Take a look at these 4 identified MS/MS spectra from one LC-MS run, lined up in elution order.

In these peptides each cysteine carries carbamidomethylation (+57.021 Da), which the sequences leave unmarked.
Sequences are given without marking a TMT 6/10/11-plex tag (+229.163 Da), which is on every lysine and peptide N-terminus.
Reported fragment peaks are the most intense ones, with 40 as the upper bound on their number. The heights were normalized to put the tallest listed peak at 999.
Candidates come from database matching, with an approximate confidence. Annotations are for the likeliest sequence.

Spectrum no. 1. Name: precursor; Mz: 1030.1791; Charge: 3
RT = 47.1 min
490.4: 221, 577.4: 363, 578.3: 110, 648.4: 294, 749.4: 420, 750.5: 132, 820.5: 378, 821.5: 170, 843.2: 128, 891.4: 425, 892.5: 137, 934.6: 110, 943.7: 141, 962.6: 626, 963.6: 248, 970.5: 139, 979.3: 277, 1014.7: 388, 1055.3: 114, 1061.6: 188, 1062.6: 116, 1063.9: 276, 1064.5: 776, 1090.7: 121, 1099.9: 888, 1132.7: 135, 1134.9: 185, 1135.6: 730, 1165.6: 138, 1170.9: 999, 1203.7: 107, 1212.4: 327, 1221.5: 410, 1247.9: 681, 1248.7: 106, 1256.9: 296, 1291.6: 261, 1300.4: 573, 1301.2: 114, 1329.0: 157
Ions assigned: 490.4 [y3+]; 577.4 [y4+]; 648.4 [y5+]; 749.4 [y6+]; 820.5 [y7+]; 891.4 [y8+]; 1061.6 [y10+]; 1132.7 [y11+]; 1203.7 [y12+]; 1247.9 [y30++]; 1165.6 [b13+]; 843.2 [b20++]; 943.7 [b23++]; 979.3 [b24++]; 1014.7 [b25++]; 1064.5 [b26++]; 1099.9 [b27++]; 1134.9 [b28++]; 1170.9 [b29++]; 1221.5 [b30++]; 1256.9 [b31++]; 1300.4 [b32++]; 1329.0 [b33++]; 1055.3 [b26-H2O++]; 962.6 [y9+ or y22++]; 578.3 [y4+ iso1]; 750.5 [y6+ iso1]; 821.5 [y7+ iso1]; 892.5 [y8+ iso1]; 1062.6 [y10+ iso1]
Likeliest peptide: HGGGGGGGSGPSAGSGGGGFGGSAAVAAATASGGK
Est. probability: 0.90
Calculated mass: 3087.5124 Da | Backbone bonds with an ion: 14 of 34 | Residues whose order the peaks leave open: H1-G5, G6-A13, G14-F20, G21-S23, G34-K35

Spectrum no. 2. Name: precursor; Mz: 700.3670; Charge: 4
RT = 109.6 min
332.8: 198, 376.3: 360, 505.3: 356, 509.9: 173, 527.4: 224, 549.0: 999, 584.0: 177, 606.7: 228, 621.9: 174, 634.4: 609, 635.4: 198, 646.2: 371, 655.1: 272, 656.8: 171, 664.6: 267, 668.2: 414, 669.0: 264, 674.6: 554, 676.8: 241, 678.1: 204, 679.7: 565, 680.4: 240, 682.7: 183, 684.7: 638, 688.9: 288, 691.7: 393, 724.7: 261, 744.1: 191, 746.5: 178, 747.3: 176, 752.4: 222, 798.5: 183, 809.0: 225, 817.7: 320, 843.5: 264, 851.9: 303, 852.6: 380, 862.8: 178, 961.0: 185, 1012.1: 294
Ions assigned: 376.3 [y1+]; 549.0 [y7++]; 744.1 [y10++]; 817.7 [y11++]; 961.0 [y14++]; 527.4 [b3+]; 664.6 [b4+]; 332.8 [b4++]; 656.8 [b10++]; 851.9 [b13++]
Likeliest peptide: ILAHLTGTEFM[Oxidation]QDPDEEHLK
Est. probability: 0.99
Calculated mass: 2797.4362 Da | Backbone bonds with an ion: 7 of 19 | Residues whose order the peaks leave open: I1-A3, L5-T6, G7-E9, M11-D13, P14-L19

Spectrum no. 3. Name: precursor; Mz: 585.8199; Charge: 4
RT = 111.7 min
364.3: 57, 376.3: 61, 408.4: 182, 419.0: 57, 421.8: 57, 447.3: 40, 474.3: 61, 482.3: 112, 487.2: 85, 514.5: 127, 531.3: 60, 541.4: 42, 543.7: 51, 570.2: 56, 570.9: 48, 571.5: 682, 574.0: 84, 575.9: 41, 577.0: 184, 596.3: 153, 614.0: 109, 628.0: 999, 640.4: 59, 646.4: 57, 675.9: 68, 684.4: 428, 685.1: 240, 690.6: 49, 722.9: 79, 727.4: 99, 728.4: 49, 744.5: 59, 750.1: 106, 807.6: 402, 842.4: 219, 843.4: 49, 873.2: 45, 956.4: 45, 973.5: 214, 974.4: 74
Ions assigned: 482.3 [y4+]; 596.3 [y5+]; 727.4 [y6+]; 364.3 [y6++]; 842.4 [y7+]; 421.8 [y7++]; 973.5 [y8+]; 487.2 [y8++]; 543.7 [y9++]; 408.4 [b3++]; 514.5 [b5++]; 571.5 [b6++]; 628.0 [b7++]; 684.4 [b8++]; 750.1 [b9++]; 807.6 [b10++]; 873.2 [b11++]; 956.4 [y8-NH3+]; 728.4 [y6+ iso1]; 843.4 [y7+ iso1]; 974.4 [y8+ iso1]
Likeliest peptide: DIKPDNILMDMNGHIR
Est. probability: 0.99
Calculated mass: 2339.2496 Da | Backbone bonds with an ion: 9 of 15 | Residues whose order the peaks leave open: D1-K3, P4-D5, G13-R16

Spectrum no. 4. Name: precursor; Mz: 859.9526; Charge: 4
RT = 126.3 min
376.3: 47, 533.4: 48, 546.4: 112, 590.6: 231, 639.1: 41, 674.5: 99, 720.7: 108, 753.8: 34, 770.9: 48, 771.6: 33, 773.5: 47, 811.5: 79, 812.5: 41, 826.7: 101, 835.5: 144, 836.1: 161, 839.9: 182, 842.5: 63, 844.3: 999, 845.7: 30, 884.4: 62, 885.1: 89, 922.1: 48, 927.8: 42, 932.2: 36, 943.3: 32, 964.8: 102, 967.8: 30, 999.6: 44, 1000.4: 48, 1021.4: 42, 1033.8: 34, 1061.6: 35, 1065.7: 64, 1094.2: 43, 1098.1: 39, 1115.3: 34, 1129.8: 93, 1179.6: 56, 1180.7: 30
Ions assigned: 376.3 [y1+]; 546.4 [y3+]; 674.5 [y4+]; 811.5 [y5+]; 1061.6 [y7+]; 836.1 [y12++]; 999.6 [y15++]; 1129.8 [y17++]; 533.4 [b5++]; 590.6 [b6++]; 720.7 [b8++]; 770.9 [b9++]; 835.5 [b10++]; 1115.3 [b15++]; 964.8 [b20+++]; 839.9 [y19-H2O+++]; 826.7 [b10-H2O++ or y12-H2O++]; 812.5 [y5+ iso1]
Likeliest peptide: FKPAYNPYTEPSM[Oxidation]EVFSYHQGLK
Est. probability: 0.99
Calculated mass: 3435.7782 Da | Backbone bonds with an ion: 12 of 22 | Residues whose order the peaks leave open: F1-Y5, P7-Y8, S12-V15, S17-Y18, G21-L22

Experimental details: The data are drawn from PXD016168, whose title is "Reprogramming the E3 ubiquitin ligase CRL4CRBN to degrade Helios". The material is from Homo sapiens. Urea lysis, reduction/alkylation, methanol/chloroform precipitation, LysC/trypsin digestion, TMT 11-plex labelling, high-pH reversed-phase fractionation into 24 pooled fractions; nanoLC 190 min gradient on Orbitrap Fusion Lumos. Sample conditions: run type: fraction series; strain: Jurkat; material: cells; health: T-cell acute lymphoblastic leukemia cell line; time: 4 hours; tmt channels: vehicle (DMSO) x3, ALV1 1 µM, ALV2 1 µM; fraction: 3. Proteins were cut into peptides with trypsin. Setup: Orbitrap Fusion Lumos, CID. Fragment m/z values are accurate only to about 0.5.